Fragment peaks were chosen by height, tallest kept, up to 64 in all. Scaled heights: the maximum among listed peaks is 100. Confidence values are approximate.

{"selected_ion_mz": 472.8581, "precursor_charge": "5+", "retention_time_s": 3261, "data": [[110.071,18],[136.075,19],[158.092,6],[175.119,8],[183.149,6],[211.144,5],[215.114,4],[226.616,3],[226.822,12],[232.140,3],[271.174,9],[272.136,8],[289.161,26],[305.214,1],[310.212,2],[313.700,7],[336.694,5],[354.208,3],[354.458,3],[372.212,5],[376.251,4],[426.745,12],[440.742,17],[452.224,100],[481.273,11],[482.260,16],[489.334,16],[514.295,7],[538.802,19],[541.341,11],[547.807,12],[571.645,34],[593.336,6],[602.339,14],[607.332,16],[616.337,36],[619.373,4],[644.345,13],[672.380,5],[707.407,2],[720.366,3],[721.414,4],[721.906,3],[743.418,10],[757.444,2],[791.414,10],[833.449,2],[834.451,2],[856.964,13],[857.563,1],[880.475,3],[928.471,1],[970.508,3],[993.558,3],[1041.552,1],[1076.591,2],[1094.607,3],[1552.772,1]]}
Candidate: [TMTpro]-VHMAHITHPLVGDPVYGGR [very high, 99%]
Modifications: a TMTpro tag on the N-terminus
Formula: C100[13C]7H167N29[15N]2O27S
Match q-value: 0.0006
Precursor neutral mass: 2359.254 Da
Order taken from the database: V1-H2, P9-L10, G12-D13, P14-V15
Marked peaks: y1 (175.119), y2 (232.140), y3 (289.161), y4 (452.224), y4(2+) (226.616), b2 (541.341), b2(2+) (271.174), b3 (672.380), b3(2+) (336.694), b4 (743.418), b4(2+) (372.212), b5 (880.475), b5(2+) (440.742), b6 (993.558), b7 (1094.607), b7(2+) (547.807), b8(2+) (616.337), b10(3+) (481.273), b11(3+) (514.295), b13(2+) (856.964), b13(3+) (571.645), y1-NH3 (158.092), y2-NH3 (215.114), y3-NH3 (272.136), b7-H2O (1076.591), b7-H2O(2+) (538.802), b8-H2O(2+) (607.332), int PL-CO (183.149), int PL (211.144), int PLV (310.212), int PLVGD (482.260), Imm-H (110.071), Imm-Y (136.075), intact tag (305.214)

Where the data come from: The digest was prepared with trypsin. Measurements were performed with Orbitrap Fusion Lumos as the instrument.